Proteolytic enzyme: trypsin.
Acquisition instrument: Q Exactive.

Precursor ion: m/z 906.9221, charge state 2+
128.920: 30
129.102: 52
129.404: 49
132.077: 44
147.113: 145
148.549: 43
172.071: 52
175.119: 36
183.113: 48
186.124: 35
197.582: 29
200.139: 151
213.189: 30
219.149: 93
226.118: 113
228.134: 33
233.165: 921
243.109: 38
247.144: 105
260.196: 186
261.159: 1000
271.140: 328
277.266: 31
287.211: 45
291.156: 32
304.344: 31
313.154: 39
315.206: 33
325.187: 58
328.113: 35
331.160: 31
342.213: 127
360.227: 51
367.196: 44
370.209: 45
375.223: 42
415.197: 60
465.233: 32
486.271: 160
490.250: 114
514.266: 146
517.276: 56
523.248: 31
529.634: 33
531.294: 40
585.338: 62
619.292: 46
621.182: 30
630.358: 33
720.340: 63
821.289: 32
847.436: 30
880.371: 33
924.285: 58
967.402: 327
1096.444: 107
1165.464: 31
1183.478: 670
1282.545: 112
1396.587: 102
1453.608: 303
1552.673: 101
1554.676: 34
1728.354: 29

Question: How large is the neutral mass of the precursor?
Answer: The expression (m/z − 1.00728) × 2 evaluates to 1811.830 Da.

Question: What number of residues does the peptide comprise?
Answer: Its length is 16 residues.

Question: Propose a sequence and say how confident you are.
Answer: LFVGNVSESC(+57.02)TEDDLK (0.99)

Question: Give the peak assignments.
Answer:
  261.159 b2
  233.165 a2
  1183.478 y10
  271.140 int(VGN)
  967.402 y8
  1453.608 y13
  260.196 y2
  514.266 b5-NH3
  147.113 y1
  342.213 b3-H2O
  490.250 y4
  1282.545 y11
  1096.444 y9
  247.144 int(FV)
  1396.587 y12
  1552.673 y14
  219.149 int(FV-CO)
  720.340 y6
  129.102 y1-H2O
  172.071 int(GN)
  360.227 b3
  619.292 y5
  370.209 int(VGNV)
  375.223 y3
  531.294 b5
  630.358 b6
  880.371 y7
  1165.464 y10-H2O